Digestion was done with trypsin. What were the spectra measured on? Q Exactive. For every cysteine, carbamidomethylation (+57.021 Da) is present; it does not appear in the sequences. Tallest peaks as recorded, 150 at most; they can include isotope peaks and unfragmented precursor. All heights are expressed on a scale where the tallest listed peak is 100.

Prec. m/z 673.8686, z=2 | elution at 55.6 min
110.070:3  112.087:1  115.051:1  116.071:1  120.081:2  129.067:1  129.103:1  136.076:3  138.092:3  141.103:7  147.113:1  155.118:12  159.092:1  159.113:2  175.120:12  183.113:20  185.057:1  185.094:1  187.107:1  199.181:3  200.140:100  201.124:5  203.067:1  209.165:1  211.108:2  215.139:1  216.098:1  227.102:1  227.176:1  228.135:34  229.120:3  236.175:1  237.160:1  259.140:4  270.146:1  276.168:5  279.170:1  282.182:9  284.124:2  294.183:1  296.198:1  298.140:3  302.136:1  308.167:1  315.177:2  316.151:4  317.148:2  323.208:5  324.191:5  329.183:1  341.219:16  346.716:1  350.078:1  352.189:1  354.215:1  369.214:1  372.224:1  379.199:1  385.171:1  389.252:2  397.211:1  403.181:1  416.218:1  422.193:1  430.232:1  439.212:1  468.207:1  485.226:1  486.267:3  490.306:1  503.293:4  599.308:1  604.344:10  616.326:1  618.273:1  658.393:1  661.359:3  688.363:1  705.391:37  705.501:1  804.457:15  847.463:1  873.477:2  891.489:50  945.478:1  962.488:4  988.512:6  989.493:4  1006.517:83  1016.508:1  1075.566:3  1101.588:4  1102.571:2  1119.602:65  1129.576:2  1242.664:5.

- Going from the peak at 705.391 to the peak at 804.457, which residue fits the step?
  Difference 99.066, in line with valine (V) (residue mass 99.068).

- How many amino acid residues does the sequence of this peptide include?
  The peptide is 12 residues long.

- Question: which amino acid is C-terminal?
  That is arginine (R).

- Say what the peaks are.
  - 175.120: y1
- 276.168: y2
- 389.252: y3
- 503.293: y4
- 604.344: y5
- 705.391: y6
- 804.457: y7
- 891.489: y8
- 1006.517: y9
- 1119.602: y10
- 228.135: b2
- 341.219: b3
- 259.140: y2-NH3
- 372.224: y3-NH3
- 486.267: y4-NH3
- 688.363: y6-NH3
- 873.477: y8-H2O
- 988.512: y9-H2O
- 989.493: y9-NH3
- 1101.588: y10-H2O
- 1102.571: y10-NH3
- 211.108: b2-NH3
- 323.208: b3-H2O
- 324.191: b3-NH3
- 200.140: a2
- 159.113: int. SV-CO
- 183.113: int. VT-H2O
- 185.057: int. DS-H2O
- 187.107: int. SV
- 199.181: int. LL-CO
- 201.124: int. VT
- 203.067: int. DS
- 215.139: int. LT
- 216.098: int. TN
- 227.176: int. LL
- 229.120: int. LD
- 284.124: int. DSV-H2O
- 298.140: int. LDS-H2O
- 302.136: int. DSV
- 316.151: int. LDS
- 317.148: int. TTN
- 329.183: int. TNL
- 403.181: int. DSVT
- 430.232: int. TTNL
- 112.087: immonium R-NH3

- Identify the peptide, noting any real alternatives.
  #1 NLLDSVTTNLTR (99%)

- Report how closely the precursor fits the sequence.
  m/z calculated: 673.8673. Resulting error: +1.9 ppm.

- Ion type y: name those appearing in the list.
  y1, y2, y3, y4, y5, y6, y7, y8, y9 and y10.

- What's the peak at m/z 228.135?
  The ion observed at m/z 228.135 is b2. It represents the first 2 residues (NL), charge 1+.

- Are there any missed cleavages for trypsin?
  None present.